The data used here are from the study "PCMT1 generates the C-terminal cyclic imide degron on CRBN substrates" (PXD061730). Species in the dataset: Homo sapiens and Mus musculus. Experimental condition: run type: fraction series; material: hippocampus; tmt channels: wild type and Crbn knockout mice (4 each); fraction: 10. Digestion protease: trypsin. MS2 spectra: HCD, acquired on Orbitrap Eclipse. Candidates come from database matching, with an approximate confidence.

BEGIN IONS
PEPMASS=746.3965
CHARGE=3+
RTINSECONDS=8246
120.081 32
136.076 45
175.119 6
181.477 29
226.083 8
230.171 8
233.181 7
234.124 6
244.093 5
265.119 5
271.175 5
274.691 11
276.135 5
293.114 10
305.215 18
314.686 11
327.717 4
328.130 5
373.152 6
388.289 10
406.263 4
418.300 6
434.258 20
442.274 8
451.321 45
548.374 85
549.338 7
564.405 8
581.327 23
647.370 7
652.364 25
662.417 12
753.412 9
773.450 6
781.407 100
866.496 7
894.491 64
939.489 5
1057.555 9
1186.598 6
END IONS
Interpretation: (tmtpro)-EFAELYENFQNPK(tmtpro) [99%]
Mods: a TMTpro tag on the N-terminus and a TMTpro tag on K13
Elemental formula: C91[13C]14H155N19[15N]4O30
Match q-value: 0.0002
Source protein: Peroxisomal ATPase PEX1 (Pex1, Q5BL07)
Position in protein: 1253-1265
Organism: Mus musculus
Observed mass: 2236.168 Da
Fragment matches: 451.321 -> y1 | 548.374 -> y2 | 274.691 -> y2²⁺ | 662.417 -> y3 | 434.258 -> b1 | 581.327 -> b2 | 652.364 -> b3 | 781.407 -> b4 | 894.491 -> b5 | 1057.555 -> b6 | 1186.598 -> b7 | 773.450 -> y4-NH3 | 406.263 -> a1 | 753.412 -> a4 | 866.496 -> a5 | 226.083 -> internal EN-H2O | 244.093 -> internal EN | 265.119 -> internal YE-CO | 276.135 -> internal FQ | 293.114 -> internal YE | 120.081 -> imm(F) | 136.076 -> imm(Y) | 305.215 -> intact tag